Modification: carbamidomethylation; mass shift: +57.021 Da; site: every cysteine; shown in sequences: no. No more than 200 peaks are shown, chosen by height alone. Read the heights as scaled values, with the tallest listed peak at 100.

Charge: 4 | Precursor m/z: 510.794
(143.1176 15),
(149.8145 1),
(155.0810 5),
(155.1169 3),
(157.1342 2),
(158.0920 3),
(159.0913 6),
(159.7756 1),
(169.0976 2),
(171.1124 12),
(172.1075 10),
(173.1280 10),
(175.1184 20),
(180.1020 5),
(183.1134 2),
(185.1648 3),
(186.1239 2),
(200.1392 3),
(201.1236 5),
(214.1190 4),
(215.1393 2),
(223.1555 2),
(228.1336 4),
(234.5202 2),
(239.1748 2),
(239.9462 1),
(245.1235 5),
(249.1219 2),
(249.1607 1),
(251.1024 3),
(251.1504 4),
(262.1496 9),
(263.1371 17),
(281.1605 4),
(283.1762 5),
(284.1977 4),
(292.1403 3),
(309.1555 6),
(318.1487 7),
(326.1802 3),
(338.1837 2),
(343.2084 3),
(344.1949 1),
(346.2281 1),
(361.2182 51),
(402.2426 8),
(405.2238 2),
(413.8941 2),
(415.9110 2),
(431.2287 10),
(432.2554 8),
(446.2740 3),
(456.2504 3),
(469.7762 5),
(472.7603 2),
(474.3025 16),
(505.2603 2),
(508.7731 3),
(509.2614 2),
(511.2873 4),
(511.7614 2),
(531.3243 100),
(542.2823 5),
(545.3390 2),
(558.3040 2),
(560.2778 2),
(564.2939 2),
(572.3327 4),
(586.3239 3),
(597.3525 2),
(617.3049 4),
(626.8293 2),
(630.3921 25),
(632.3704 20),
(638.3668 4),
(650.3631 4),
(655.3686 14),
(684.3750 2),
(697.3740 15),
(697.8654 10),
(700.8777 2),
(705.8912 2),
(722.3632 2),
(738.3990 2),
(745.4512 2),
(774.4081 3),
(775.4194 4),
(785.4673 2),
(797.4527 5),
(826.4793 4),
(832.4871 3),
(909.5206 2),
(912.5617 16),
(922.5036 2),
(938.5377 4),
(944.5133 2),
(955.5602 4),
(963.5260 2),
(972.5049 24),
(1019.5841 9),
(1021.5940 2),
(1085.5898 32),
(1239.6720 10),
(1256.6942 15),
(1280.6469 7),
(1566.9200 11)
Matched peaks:
  175.1184 y1+
  262.1496 y2+
  361.2182 y3+
  474.3025 y4+
  531.3243 y5+
  630.3921 y6+
  955.5602 y9+
  586.3239 y16+++
  171.1124 b2+
  284.1977 b3+
  431.2287 b4+
  722.3632 b7+
  972.5049 b9+
  1085.5898 b10+
  1239.6720 b12+
  413.8941 b12+++
  705.8912 b13++
  158.0920 y1-NH3+
  245.1235 y2-NH3+
  343.2084 y3-H2O+
  344.1949 y3-NH3+
  172.1075 y3-H2O++
  938.5377 y9-NH3+
  469.7762 y9-NH3++
  1021.5940 b10-CH4SO+
  697.3740 b13-NH3++
  775.4194 b15-NH3++
  143.1176 a2+
  944.5133 a9+
  155.0810 internal PG
  223.1555 internal HI-CO
  251.1504 internal HI
  292.1403 internal PGH
  318.1487 internal GIM(ox)
  326.1802 internal PGK(carb)
  405.2238 internal PGHI
  542.2823 internal PGHIH
  655.3686 internal PGHIHL
  697.8654 b13-NH3++ isotope
Call: IGIM(ox)PGHIHLPGK(carb)VGIVSR
Reliability: 85%
Alternative assignments: IGIMP(ox)GHIHLPGK(carb)VGIVSR 5%
The fragments leave the site open.
Mods: oxidation on M4 and carbamylation on K13
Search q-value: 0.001
Protein's organism: Pseudomonas aeruginosa
Precursor neutral mass: 2039.147 Da
Residues whose order the peaks leave open: I1-G2, P5-H7, I8-H9, P11-G12

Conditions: Sample organism: Pseudomonas aeruginosa BWHPSA046. Recorded for this sample: strain: PAO1; material: total cell lysate; extract: streptavidin enrichment of desthiobiotin-clicked proteins. Digested with trypsin. The instrument was Q Exactive Plus. Processing: isotope clusters collapsed and converted to charge 1; other peaks left as measured.